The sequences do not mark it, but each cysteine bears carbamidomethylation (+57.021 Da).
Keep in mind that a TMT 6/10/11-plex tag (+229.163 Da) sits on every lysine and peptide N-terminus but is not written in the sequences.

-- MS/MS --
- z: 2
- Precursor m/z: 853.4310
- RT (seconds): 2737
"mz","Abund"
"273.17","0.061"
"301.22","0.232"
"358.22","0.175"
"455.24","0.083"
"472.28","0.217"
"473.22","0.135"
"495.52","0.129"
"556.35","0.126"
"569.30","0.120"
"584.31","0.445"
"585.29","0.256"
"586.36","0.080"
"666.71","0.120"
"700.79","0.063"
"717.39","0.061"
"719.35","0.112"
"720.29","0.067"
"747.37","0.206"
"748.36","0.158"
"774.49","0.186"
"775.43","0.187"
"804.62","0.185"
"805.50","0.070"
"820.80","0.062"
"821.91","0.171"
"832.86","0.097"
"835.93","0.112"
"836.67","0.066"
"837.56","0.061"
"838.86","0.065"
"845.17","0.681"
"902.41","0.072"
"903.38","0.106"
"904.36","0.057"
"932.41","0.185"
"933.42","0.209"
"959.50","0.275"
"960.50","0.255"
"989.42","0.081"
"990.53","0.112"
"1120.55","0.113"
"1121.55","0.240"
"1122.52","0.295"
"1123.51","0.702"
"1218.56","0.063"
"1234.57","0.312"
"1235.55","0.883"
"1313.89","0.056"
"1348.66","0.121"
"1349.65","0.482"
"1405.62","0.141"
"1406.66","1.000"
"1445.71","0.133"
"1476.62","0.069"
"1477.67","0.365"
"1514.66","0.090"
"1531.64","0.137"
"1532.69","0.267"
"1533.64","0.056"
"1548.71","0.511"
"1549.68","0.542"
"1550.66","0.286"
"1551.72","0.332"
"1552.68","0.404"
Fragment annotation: y4 at 472.28, y5 +N at 586.36, y6 +M at 717.39, y7 +G at 774.49, y8 +Q at 902.41, y9 +G at 959.50, y10 +Y at 1122.52, y12 +PE at 1348.66, y13 +G at 1405.62, b1 +A at 301.22, b2 +G at 358.22, b3 +P at 455.24, b4 +E at 584.31, b5 +Y at 747.37, b7 +GQ at 932.41, b8 +G at 989.42, b9 +M at 1120.55, b10 +N at 1234.57, b13 +PIS at 1531.64, y5-17 at 569.30, b13-17 at 1514.66, a1 at 273.17, a4 at 556.35, a5 at 719.35
Ranking:
#1 AGPEYGQGMNPISR (99%)
PTMs: only the fixed ones | Elemental formula: C70[13C]4H117N20[15N]O23S | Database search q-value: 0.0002 | Organism: Homo sapiens | Residues whose order the peaks leave open: P11-S13

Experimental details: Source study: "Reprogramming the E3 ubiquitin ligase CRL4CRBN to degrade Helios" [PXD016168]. The biological material was derived from Homo sapiens. Conditions of this sample: run type: fraction series; strain: Jurkat; material: cells; health: T-cell acute lymphoblastic leukemia cell line; time: 4 hours; tmt channels: vehicle (DMSO) x3, ALV1 1 µM, ALV2 1 µM; fraction: 4. Peptides were produced with trypsin as the protease. Run on Orbitrap Fusion Lumos, fragmented with CID. Fragments were measured at unit resolution, so match them within 0.5 m/z.